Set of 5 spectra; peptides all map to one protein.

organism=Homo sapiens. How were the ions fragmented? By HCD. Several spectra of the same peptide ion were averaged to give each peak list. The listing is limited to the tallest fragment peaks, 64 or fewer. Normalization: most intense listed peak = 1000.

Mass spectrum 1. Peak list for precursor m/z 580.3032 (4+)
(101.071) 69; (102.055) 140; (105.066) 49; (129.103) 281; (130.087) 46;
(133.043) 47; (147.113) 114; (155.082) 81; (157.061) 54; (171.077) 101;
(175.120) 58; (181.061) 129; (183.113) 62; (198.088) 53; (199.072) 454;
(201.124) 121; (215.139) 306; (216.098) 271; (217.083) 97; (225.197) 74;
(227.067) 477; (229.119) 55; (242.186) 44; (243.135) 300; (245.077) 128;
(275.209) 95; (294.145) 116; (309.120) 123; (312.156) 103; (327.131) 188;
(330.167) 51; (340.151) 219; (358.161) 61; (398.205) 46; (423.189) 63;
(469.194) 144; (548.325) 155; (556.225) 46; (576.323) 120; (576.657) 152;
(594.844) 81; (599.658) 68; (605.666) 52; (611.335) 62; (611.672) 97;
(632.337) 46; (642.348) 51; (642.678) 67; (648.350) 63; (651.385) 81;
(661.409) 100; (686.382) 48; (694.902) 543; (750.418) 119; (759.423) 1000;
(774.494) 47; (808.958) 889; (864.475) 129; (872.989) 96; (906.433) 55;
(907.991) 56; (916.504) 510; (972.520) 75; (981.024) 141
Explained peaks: 759.423 y(12)++, 808.958 y(13)++, 694.902 y(11)++, 916.504 y(15)++, 227.067 b(2)-H2O, 215.139 LE-CO internal, 243.135 LE internal, 129.103 y(1)-H2O, 216.098 SQ internal, 340.151 b(3)-H2O, 548.325 y(4), 469.194 b(4)-H2O, 981.024 y(16)++, 102.055 a(1), 864.475 y(14)-NH3++, 245.077 b(2), 201.124 SL internal, 750.418 y(12)-H2O++, 147.113 y(1), 661.409 y(5), 611.672 y(15)+++ iso1, 217.083 a(2), 872.989 y(14)++, 275.209 y(2), 651.385 y(10)++, 594.844 y(9)++, 972.520 y(16)-NH3++, 101.071 imm. Q, 183.113 SL-H2O internal, 611.335 y(15)+++, 358.161 b(3), 907.991 y(15)-NH3++, 229.119 DL internal, 198.088 SQ-H2O internal, 330.167 a(3), 686.382 y(11)-NH3++, 133.043 imm. C(cam), 774.494 y(6), 556.225 b(5)-H2O, 130.087 y(1)-NH3, 242.186 LK internal
Candidates:
- (ac)-SDLESQVESLREELIC(cam)LKK, probability 99%

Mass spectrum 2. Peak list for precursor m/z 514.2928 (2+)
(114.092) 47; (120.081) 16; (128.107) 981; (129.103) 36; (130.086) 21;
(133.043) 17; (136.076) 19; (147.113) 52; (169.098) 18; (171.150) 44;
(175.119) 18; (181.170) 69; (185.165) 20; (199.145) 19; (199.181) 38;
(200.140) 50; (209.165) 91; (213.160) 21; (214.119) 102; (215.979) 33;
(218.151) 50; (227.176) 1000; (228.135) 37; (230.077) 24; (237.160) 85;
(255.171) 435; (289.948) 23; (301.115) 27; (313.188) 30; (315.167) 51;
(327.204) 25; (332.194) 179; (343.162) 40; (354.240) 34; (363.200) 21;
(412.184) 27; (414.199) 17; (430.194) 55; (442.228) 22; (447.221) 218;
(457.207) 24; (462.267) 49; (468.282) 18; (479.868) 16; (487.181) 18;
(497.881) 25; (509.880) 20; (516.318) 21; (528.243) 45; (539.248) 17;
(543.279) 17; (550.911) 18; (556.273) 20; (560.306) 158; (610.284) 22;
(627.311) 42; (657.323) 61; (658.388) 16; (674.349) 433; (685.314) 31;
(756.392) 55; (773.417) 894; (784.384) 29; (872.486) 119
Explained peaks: 227.176 a(2), 128.107 a(1), 773.417 y(7), 255.171 b(2), 674.349 y(6), 447.221 y(4), 332.194 y(3), 560.306 y(5), 872.486 y(8), 214.119 VN internal, 237.160 b(2)-H2O, 657.323 y(6)-NH3, 756.392 y(7)-NH3, 430.194 y(4)-NH3, 147.113 y(1), 315.167 y(3)-NH3, 200.140 y(2)-H2O, 218.151 y(2), 171.150 VV-CO internal, 343.162 NID internal, 228.135 NI internal, 129.103 y(1)-H2O, 354.240 b(3), 313.188 VVN internal, 301.115 DNA internal, 327.204 VNI internal, 457.207 NIDN internal, 230.077 DN internal, 442.228 VNID internal, 130.086 y(1)-NH3, 199.145 VV internal, 468.282 b(4), 414.199 IDNA internal, 543.279 y(5)-NH3
Candidates:
- (ac)-LVVNIDNAK, probability 99%

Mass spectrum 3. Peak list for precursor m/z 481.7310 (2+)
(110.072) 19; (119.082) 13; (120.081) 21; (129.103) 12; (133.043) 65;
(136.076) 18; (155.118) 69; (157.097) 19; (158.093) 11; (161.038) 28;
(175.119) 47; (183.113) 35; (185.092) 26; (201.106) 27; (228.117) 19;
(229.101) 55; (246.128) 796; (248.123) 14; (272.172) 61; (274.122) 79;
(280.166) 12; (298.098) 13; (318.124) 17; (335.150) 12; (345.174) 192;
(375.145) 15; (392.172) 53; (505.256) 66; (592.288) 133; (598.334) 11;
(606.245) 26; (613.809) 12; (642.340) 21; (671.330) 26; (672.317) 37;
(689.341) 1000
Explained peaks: 689.341 y(6), 246.128 a(2), 345.174 y(6)++, 592.288 y(5), 274.122 b(2), 505.256 y(4), 133.043 a(1), 392.172 y(3), 175.119 y(1), 672.317 y(6)-NH3, 185.092 PS internal, 671.330 y(6)-H2O, 157.097 PS-CO internal, 318.124 y(2)-NH3, 375.145 y(3)-NH3, 335.150 y(2), 158.093 y(1)-NH3
Candidates:
- C(cam)LPSLGC(cam)R, probability 99%

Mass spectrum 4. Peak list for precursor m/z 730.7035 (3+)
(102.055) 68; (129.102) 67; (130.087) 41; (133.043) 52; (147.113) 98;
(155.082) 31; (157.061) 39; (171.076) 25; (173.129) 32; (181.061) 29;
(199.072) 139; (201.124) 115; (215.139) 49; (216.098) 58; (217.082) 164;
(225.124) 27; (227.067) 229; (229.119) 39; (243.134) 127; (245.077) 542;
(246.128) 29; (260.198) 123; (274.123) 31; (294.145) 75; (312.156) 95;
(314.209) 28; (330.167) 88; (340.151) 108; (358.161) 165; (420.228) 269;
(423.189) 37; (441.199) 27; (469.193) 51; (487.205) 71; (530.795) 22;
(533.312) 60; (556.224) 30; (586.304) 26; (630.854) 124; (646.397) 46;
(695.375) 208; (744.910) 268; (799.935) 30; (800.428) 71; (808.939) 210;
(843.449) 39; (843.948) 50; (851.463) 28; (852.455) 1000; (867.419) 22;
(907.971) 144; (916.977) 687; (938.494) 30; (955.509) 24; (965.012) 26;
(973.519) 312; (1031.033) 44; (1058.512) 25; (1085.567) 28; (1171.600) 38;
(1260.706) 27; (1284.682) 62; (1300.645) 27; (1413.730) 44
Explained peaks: 852.455 y(14)++, 916.977 y(15)++, 245.077 b(2), 973.519 y(16)++, 420.228 y(3), 744.910 y(12)++, 227.067 b(2)-H2O, 808.939 y(13)++, 695.375 y(11)++, 358.161 b(3), 217.082 a(2), 907.971 y(15)-H2O++, 243.134 LE internal, 630.854 y(10)++, 260.198 y(2), 201.124 SL internal, 340.151 b(3)-H2O, 147.113 y(1), 330.167 a(3), 487.205 b(4), 800.428 y(13)-NH3++, 102.055 a(1), 129.102 y(1)-H2O, 533.312 y(4), 216.098 SQ internal, 133.043 imm. C(cam), 469.193 b(4)-H2O, 843.948 y(14)-NH3++, 215.139 LE-CO internal, 646.397 y(5), 1031.033 y(17)++, 130.087 y(1)-NH3, 229.119 DL internal, 843.449 y(14)-H2O++, 173.129 SL-CO internal, 274.123 IC(cam) internal, 556.224 b(5)-H2O, 799.935 y(13)-H2O++, 246.128 IC(cam)-CO internal, 225.124 LE-H2O internal, 1260.706 y(10), 965.012 y(16)-NH3++, 530.795 y(8)++
Candidates:
- (ac)-SDLESQVESLREELIC(cam)LK, probability 99%

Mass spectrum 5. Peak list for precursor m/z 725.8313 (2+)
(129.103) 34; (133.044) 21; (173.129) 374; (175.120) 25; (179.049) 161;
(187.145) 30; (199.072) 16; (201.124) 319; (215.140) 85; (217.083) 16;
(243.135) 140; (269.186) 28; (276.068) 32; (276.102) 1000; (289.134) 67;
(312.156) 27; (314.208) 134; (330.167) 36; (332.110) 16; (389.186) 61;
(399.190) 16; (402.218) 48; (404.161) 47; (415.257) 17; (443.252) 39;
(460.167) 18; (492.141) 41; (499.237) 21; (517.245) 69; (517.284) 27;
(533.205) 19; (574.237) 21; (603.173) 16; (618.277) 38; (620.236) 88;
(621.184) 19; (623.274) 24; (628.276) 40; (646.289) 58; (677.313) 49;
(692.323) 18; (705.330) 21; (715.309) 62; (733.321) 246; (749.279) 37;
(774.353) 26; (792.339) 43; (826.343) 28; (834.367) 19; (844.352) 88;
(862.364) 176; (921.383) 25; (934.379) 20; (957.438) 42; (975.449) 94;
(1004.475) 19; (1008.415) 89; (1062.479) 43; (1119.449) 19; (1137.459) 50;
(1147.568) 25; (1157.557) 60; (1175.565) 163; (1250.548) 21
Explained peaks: 276.102 y(2), 173.129 a(2), 201.124 b(2), 1175.565 b(10), 179.049 y(1), 243.135 LE internal, 314.208 b(3), 1008.415 y(8), 215.140 LE-CO internal, 517.245 DC(cam)KL internal, 289.134 C(cam)K internal, 389.186 y(3), 1157.557 b(10)-H2O, 1137.459 y(9), 677.313 y(5), 402.218 C(cam)KL internal, 404.161 DC(cam)K internal, 792.339 y(6), 1062.479 b(9), 492.141 SEDC(cam) internal, 443.252 b(4), 330.167 LES internal, 276.068 DC(cam) internal, 312.156 LES-H2O internal, 517.284 y(4), 774.353 b(7), 1147.568 a(10), 921.383 y(7), 1250.548 y(10), 133.044 imm. C(cam), 934.379 b(8), 533.205 EDC(cam)K internal, 1119.449 y(9)-H2O, 415.257 a(4), 217.083 ES internal, 332.110 SED internal, 199.072 ES-H2O internal
Candidates:
- SLLESEDC(cam)KLPC(cam), probability 99%

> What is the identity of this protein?
Keratin, type I cuticular Ha4 (KRT34, O76011).

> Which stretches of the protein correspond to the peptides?
CLPSLGCR (6-13), LVVNIDNAK (127-135), SDLESQVESLREELICLK (174-191), SDLESQVESLREELICLKK (174-192), SLLESEDCKLPC (358-369).

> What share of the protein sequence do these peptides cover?
In residues: 48 of 394, or 12%.